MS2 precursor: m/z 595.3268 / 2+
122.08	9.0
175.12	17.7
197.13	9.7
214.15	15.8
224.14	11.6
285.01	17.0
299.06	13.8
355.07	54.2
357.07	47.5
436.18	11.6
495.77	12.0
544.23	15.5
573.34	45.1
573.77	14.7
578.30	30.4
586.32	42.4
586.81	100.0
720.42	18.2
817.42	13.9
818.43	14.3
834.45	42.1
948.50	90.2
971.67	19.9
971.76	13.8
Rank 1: QLNNFNGVKR (almost certain)
PTMs: none; Calculated mass: 1188.6364 Da
Fragment ions: {"y1": 175.12, "a2": 214.15, "b2-H2O": 224.14, "y5": 573.34, "prec-H2O^2": 586.32, "prec-NH3^2": 586.81, "y6": 720.42, "y7": 834.45, "y8": 948.50}

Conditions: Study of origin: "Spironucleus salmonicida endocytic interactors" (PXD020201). The biological material was derived from Spironucleus salmonicida. Conditions of this sample: extract: native anti-HA co-immunoprecipitation eluate. The protein sample was treated with trypsin for digestion. Data acquired on Orbitrap Fusion Lumos.